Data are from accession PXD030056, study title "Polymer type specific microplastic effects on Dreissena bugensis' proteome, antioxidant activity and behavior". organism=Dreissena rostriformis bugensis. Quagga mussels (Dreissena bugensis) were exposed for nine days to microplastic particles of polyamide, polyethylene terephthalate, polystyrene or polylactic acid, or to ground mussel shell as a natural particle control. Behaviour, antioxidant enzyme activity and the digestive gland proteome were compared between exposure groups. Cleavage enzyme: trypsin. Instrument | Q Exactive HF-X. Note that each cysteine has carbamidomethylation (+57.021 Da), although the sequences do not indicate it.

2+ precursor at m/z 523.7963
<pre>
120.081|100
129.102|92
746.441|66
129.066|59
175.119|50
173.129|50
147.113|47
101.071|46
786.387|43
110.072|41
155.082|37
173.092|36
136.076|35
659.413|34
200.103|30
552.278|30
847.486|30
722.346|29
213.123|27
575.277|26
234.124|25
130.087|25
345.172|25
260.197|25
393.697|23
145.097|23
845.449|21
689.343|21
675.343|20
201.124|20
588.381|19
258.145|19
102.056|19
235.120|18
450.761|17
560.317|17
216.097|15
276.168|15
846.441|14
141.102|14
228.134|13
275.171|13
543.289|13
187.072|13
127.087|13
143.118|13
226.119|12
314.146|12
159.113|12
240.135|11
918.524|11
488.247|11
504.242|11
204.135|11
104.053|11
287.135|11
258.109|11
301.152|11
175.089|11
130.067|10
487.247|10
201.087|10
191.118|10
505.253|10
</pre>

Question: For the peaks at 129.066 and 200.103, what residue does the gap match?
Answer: Difference 71.037, in line with alanine (A) (residue mass 71.037).

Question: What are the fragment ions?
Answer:
147.113 y_1
260.197 y_2
659.413 y_6
746.441 y_7
847.486 y_8
918.524 y_9
129.066 b_2
200.103 b_3
301.152 b_4
129.102 y_1-H2O
130.087 y_1-NH3
450.761 y_9-H2O²⁺
101.071 a_2
287.135 int(ATN)

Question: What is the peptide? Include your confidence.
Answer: GAATSATNILK (prob. 99%)

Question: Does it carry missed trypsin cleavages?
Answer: It has none.